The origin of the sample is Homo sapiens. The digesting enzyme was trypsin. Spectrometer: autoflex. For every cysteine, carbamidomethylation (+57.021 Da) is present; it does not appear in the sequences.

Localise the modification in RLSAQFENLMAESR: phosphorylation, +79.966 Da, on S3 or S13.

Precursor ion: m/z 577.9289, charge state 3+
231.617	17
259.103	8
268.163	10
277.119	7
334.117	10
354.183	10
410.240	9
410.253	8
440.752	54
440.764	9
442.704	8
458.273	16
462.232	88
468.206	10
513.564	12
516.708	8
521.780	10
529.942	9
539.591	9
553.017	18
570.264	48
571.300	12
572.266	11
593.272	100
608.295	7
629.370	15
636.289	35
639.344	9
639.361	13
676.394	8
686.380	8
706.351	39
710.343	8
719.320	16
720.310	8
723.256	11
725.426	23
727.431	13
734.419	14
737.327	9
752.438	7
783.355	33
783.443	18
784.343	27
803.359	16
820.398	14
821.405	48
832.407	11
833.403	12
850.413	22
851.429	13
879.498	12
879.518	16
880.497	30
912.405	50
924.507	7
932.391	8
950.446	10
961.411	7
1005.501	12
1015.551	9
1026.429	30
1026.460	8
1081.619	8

The position is S3, as in RLS[+79.9663]AQFENLMAESR. The ion evidence from y4 at 462.232, y5 at 593.272 and b7 at 912.405 matches a modified S3 and not a modification on S13.

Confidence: almost certain, 99%
Interpreted peaks: 231.617 (y4++), 277.119 (int(FE)), 410.253 (b4-H3PO4), 462.232 (y4), 570.264 (b9++), 572.266 (prec-NH3+++), 593.272 (y5), 608.295 (a5), 636.289 (b5), 706.351 (y6), 783.355 (b6), 803.359 (y7-NH3), 820.398 (y7), 912.405 (b7), 1026.429 (b8)